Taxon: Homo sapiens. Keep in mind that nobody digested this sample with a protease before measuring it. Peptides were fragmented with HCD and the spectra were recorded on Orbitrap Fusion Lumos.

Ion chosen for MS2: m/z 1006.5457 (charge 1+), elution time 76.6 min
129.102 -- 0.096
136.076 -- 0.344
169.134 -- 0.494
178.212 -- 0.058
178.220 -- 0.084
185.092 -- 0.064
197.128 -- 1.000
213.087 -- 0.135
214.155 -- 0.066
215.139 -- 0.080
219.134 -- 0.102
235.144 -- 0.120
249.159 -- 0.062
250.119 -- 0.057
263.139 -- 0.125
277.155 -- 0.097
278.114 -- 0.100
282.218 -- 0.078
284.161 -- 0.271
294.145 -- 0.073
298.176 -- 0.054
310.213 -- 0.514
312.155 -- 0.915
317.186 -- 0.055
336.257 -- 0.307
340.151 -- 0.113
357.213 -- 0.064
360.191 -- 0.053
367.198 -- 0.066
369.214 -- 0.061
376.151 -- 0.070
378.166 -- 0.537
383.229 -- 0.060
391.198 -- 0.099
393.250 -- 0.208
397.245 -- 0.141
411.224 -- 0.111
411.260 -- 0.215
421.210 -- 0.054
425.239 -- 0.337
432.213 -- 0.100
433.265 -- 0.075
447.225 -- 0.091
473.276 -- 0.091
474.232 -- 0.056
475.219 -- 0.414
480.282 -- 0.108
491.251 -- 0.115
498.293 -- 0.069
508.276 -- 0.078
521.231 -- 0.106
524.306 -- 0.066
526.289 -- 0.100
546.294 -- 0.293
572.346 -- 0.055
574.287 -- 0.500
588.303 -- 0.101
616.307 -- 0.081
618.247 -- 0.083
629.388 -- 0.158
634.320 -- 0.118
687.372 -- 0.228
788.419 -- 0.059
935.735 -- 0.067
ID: YVDPVITSI [99%]
Modified residues: none
Share of listed intensity explained: 48%
Bond coverage: 6 of 8
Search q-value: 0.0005
Protein match: Hepatocyte growth factor receptor (MET, P08581)
Position in protein: 654-662
Species: Homo sapiens
Order taken from the database: Y1-V2, S8-I9
Fragment assignments:
219.13  y2+
433.27  y4+
629.39  y6+
263.14  b2+
378.17  b3+
475.22  b4+
574.29  b5+
687.37  b6+
788.42  b7+
235.14  a2+
447.23  a4+
546.29  a5+
310.21  internal PVI
312.16  internal VDP
411.22  internal VDPV
411.26  internal PVIT
425.24  internal DPVI
498.29  internal PVITS
136.08  imm. Y